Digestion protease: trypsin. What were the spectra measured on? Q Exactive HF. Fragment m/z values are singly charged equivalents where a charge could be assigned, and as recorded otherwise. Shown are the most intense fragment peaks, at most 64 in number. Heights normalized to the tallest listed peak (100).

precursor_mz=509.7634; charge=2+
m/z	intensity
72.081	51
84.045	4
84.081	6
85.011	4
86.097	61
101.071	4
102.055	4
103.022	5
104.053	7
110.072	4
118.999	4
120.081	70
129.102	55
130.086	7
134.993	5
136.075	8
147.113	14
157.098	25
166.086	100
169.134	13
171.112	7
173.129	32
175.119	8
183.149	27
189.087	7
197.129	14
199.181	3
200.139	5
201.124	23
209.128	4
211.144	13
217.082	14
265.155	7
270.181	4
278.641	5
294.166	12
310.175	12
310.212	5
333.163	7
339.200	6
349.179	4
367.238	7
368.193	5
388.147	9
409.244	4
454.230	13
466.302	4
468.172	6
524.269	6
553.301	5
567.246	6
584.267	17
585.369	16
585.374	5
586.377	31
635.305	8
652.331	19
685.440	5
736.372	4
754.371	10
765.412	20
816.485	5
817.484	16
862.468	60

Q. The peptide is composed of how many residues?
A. Peptide length = 10 residues.

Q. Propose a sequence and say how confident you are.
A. SEGNPVIGVF (secure)

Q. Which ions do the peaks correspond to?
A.
72.081  V immonium
84.045  E-H2O immonium
86.097  L/I immonium
102.055  E immonium
120.081  F immonium
166.086  y1+
189.087  a2+
217.082  b2+
265.155  y2+
270.181  internal VIG
310.212  internal PVI
368.193  internal GNPV
388.147  b4+
466.302  internal PVIGV
468.172  b5-NH3+
567.246  b6-NH3+
584.267  b6+
754.371  b8+

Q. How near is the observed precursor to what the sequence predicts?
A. The expected m/z is 509.7638, making the error -0.8 ppm.

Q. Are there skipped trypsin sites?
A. No missed sites.

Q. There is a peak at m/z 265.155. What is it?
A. mz=265.155; ion=y2+; description=the last 2 residues (VF), charge 1+

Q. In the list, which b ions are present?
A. b2, b4, b6 and b8.